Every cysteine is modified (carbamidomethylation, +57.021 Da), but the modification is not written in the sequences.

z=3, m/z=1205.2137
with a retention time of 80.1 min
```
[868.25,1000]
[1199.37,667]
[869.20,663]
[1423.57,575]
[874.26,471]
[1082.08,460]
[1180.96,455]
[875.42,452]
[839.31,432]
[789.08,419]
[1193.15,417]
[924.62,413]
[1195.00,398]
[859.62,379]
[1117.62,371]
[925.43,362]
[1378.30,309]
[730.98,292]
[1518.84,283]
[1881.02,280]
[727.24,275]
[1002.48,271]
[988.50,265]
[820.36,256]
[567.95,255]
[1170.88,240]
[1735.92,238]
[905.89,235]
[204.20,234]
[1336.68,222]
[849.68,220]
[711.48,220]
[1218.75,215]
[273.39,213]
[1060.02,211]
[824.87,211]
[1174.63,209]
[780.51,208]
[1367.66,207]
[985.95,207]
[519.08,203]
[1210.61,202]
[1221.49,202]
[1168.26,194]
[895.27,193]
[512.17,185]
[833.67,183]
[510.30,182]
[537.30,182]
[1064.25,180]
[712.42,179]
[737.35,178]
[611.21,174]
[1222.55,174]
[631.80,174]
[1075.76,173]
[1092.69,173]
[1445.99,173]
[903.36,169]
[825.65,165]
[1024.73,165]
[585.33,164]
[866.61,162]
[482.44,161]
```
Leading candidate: FGADPYHTGFQLDSTELPTNGFTDYEGGNLGHR (high)
Modifications: none; Elemental formula: C160H225N43O54; Theoretical neutral mass: 3612.6182 Da; Mass error: +0.3 ppm; Share of listed intensity explained: 22%; Bonds covered: 8 of 32; From protein: Glutamine synthetase (glnA, A0A1S1P5A7); Taxon: Methylorubrum extorquens; Measured neutral mass: 3612.619 Da; Residues whose order the peaks leave open: F1-Q11, L12-E16, P18-F22, E26-N29, L30-R33
Peak labels: y4 482.44, y8 839.31, y16++ 868.25, y17++ 924.62, y9 1002.48, y10 1117.62, precursor-H2O+++ 1199.37, y11 1218.75, b11 1221.49, b11 M+1 1222.55

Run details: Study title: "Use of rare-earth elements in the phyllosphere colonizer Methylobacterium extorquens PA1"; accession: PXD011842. The biological source of the sample is Methylorubrum extorquens PA1. The sample: strain: PA1; material: bacterial cells; setting: in planta (Arabidopsis thaliana phyllosphere). The protease used was trypsin. Peptides were fragmented with HCD and the spectra were recorded on Orbitrap Fusion. Fragment masses are of low resolution, good to about 0.5 m/z.